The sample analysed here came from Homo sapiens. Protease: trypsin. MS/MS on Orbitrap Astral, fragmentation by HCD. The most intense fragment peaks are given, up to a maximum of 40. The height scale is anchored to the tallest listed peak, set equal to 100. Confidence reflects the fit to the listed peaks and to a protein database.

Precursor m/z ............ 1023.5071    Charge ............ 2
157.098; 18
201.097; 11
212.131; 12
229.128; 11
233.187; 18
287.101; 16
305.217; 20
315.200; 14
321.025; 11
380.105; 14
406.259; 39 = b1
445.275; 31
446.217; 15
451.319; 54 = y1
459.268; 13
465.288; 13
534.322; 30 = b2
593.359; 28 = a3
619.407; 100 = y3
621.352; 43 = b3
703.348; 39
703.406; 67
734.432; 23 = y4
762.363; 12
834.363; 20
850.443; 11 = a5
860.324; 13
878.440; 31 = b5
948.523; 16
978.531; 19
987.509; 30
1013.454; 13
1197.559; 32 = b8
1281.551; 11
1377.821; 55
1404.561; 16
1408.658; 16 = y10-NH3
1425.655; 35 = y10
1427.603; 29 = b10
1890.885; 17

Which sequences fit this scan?
(tmtpro)-TQSPC(cam)FGDDDPAK(tmtpro), 99%